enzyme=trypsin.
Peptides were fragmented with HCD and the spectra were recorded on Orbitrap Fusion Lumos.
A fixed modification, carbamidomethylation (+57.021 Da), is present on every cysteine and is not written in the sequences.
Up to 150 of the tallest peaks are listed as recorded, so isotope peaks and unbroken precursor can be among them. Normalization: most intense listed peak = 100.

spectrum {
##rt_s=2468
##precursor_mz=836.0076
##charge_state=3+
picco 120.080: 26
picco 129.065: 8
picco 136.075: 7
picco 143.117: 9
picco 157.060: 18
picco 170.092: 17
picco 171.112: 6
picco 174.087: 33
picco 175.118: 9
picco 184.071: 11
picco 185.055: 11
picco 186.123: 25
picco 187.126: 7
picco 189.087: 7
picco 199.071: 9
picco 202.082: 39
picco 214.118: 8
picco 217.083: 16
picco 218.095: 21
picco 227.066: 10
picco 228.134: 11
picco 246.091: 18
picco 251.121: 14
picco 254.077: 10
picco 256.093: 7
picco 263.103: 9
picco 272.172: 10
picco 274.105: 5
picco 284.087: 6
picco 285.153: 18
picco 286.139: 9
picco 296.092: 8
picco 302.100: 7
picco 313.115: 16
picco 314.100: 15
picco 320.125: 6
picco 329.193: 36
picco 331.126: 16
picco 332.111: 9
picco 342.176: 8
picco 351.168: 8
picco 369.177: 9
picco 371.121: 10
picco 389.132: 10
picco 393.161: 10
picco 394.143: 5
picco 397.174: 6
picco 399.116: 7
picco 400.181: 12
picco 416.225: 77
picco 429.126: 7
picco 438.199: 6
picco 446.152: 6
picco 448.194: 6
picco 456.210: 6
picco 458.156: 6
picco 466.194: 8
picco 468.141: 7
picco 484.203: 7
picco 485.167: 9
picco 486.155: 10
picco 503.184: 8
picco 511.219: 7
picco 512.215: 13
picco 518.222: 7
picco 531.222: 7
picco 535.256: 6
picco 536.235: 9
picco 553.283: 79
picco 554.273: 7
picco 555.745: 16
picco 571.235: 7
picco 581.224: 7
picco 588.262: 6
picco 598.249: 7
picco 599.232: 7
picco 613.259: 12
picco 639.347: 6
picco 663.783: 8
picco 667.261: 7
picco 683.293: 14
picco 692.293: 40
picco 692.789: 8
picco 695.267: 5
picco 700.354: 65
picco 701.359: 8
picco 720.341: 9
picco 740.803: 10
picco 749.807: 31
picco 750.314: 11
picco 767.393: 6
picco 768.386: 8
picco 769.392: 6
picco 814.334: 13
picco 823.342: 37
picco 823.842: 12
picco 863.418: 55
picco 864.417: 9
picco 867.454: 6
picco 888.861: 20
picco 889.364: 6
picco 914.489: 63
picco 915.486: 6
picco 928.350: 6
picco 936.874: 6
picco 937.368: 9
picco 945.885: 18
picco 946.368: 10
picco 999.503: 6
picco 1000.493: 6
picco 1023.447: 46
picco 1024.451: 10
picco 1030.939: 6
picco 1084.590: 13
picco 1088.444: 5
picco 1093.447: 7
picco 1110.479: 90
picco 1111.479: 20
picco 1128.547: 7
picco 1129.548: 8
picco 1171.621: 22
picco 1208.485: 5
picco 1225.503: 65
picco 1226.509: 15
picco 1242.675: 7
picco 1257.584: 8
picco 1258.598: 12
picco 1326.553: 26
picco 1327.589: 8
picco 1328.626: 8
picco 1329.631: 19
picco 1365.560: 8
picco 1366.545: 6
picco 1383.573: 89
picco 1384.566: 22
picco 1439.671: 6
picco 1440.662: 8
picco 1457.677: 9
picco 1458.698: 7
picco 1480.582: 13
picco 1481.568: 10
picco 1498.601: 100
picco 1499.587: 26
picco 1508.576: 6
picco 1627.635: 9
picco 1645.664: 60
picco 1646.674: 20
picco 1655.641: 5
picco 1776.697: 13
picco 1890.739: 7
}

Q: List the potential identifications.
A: NSEDGLNMFDGTDSCYFHSGPR
P(correct): 99%
Could also be: none found

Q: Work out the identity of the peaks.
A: 1498.601 (y(13)), 1110.479 (y(9)), 1383.573 (y(12)), 553.283 (y(5)), 416.225 (y(4)), 1225.503 (y(10)), 700.354 (y(6)), 1645.664 (y(14)), 863.418 (y(7)), 1023.447 (y(8)), 692.293 (y(12)^2), 202.082 (b(2)), 823.342 (y(14)^2), 329.193 (y(3)), 174.087 (a(2)), 749.807 (y(13)^2), 120.080 (immonium F), 1326.553 (y(11)), 1384.566 (y(12) iso1), 218.095 (internal NM-28), 1111.479 (y(9) iso1), 1646.674 (y(14) iso1), 888.861 (y(15)^2), 945.885 (y(16)^2), 246.091 (internal NM), 555.745 (y(9)^2), 217.083 (internal SE), 313.115 (b(3)-18), 331.126 (b(3)), 314.100 (b(3)-17), 1226.509 (y(10) iso1), 683.293 (y(12)-18^2), 1480.582 (y(13)-18), 814.334 (y(14)-18^2), 1776.697 (y(15)), 400.181 (internal DGLN), 823.842 (y(14)^2 iso1), 613.259 (y(10)^2), 184.071 (b(2)-18), 228.134 (internal LN), 750.314 (y(13)^2 iso1), 185.055 (b(2)-17), 393.161 (internal NMF), 272.172 (y(2)), 1024.451 (y(8) iso1), 740.803 (y(13)-18^2), 486.155 (b(5)-17), 389.132 (internal SEDG), 175.118 (y(1)), 199.071 (internal SE-18), 864.417 (y(7) iso1), 485.167 (b(5)-18), 332.111 (internal SED), 143.117 (internal GL-28), 263.103 (internal FD), 937.368 (y(16)-17^2), 286.139 (internal DGL), 1365.560 (y(12)-18), 663.783 (y(11)^2), 692.789 (y(12)^2 iso1), 701.359 (y(6) iso1), 302.100 (internal EDG), 256.093 (internal DGT-18), 189.087 (internal SE-28), 1890.739 (y(16)), 598.249 (b(6)-18), 599.232 (b(6)-17), 429.126 (b(4)-17), 1093.447 (y(9)-17), 136.075 (immonium Y), 1030.939 (y(18)^2), 320.125 (internal FDG), 284.087 (internal EDG-18), 446.152 (b(4)), 936.874 (y(16)-18^2), 1366.545 (y(12)-17), 171.112 (internal GL), 889.364 (y(15)^2 iso1), 1088.444 (y(19)^2), 1208.485 (y(10)-17), 394.143 (internal MFD), 274.105 (internal DGT)

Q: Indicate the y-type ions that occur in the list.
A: y1, y2, y3, y4, y5, y6, y7, y8, y9, y10, y11, y12, y13, y14, y15, y16, y18 and y19.

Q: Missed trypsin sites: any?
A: Zero.